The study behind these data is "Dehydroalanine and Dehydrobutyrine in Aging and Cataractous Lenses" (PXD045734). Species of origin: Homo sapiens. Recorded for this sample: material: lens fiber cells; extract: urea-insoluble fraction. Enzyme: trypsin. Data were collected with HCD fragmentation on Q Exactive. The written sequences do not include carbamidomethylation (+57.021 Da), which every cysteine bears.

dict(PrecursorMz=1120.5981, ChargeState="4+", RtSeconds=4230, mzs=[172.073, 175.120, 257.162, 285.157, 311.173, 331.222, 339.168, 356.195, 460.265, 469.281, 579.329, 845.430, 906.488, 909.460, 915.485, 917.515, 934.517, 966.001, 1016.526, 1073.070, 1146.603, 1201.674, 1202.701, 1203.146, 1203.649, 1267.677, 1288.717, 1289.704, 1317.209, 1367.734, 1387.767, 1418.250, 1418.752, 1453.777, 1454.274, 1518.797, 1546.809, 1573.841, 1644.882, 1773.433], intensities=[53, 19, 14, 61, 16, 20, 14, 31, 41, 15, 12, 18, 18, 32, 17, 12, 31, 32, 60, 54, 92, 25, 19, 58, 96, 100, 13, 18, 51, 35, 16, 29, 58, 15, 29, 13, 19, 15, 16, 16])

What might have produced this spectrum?
GNLALNTLHPAVSVGQ[Deamidated]ATTVEIFLTLQFVLCIFATYDERR, probability 0.95

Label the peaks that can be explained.
1267.68 y20^2; 1203.65 y19^2 M+1; 1146.60 y18^2; 285.16 b3; 1016.53 y16^2; 1203.15 y19^2; 1418.75 y23^2 M+1; 1073.07 y17^2; 172.07 b2; 1317.21 y21^2; 460.27 y3; 1367.73 y22^2; 966.00 y15^2; 909.46 y14^2; 356.20 b4; 934.52 b9; 1454.27 y24^2 M+1; 1418.25 y23^2; 1201.67 b12; 331.22 y2; 1546.81 y26^2; 175.12 y1; 845.43 y13^2; 915.49 b19-17^2; 1387.77 b14; 1644.88 b17; 1773.43 y31^2; 469.28 b5; 1573.84 b16; 1453.78 y24^2; 257.16 a3; 339.17 b4-17; 1288.72 b13

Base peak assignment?
Ion y20^2 is the peak at m/z 1267.677: the last 20 residues (EIFLTLQFVLCIFATYDERR), charge 2+.

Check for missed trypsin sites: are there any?
The sequence shows 1: after R39.

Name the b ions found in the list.
b2, b3, b4, b5, b9, b12, b13, b14, b16 and b17.

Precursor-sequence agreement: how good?
Calc. m/z 1120.5900, error +7.2 ppm.